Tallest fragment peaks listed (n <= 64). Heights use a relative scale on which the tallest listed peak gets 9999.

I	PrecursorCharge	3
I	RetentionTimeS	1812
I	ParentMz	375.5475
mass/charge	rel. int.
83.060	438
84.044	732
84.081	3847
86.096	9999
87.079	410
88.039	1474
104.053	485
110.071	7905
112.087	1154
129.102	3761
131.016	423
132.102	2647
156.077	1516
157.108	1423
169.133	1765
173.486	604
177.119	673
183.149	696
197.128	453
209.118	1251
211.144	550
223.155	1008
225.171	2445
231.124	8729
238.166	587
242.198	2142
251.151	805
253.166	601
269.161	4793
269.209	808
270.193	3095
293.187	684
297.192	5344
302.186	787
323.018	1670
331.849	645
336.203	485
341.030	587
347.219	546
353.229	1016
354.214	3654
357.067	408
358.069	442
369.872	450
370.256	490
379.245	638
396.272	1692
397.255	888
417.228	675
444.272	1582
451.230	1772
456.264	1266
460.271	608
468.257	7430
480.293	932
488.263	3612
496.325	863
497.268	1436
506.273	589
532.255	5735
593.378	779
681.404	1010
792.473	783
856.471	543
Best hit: RLM(+15.99)DPVKHI
Match confidence: 99%
Not ruled out: n/a
Formula: C49H85N15O13S
Matched intensity: 65%
Bond coverage: 7 of 8
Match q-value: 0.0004
Taxon: Homo sapiens
Precursor neutral mass: 1123.621 Da
Fragment ions: 84.081 -> Imm-K-NH3 | 86.096 -> Imm-L/I | 88.039 -> Imm-D | 104.053 -> Imm-M | 110.071 -> Imm-H | 112.087 -> Imm-R-NH3 | 132.102 -> y1 | 169.133 -> internal PV-CO | 197.128 -> internal PV | 209.118 -> b3++ | 242.198 -> a2 | 251.151 -> y2-H2O | 253.166 -> b2-NH3 | 269.161 -> y2 | 270.193 -> b2 | 297.192 -> y5++ | 353.229 -> b3-CH4SO | 354.214 -> p-CH4SO+++ | 369.872 -> p-NH3+++ | 379.245 -> y3-H2O | 397.255 -> y3 | 417.228 -> b3 | 468.257 -> b4-CH4SO | 488.263 -> b8-H2O++ | 496.325 -> y4 | 497.268 -> b8++ | 532.255 -> b4 | 593.378 -> y5 | 792.473 -> b7-CH4SO | 856.471 -> b7

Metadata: Source species: Homo sapiens. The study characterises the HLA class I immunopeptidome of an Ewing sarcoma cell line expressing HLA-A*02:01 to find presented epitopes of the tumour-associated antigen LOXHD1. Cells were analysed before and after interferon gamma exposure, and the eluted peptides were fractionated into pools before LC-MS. Conditions of this sample: run type: fraction series; strain: SK-N-MC expressing HLA-A*02:01; material: cells; health: Ewing sarcoma; treatment: interferon gamma; dose: 100 IU/mL; time: 24 h; extract: HLA class I peptides (bb7.2 immunoprecipitation); fraction: 7. Peptides analyzed as is, no protease digest. Instrument and fragmentation method: Orbitrap Fusion, HCD.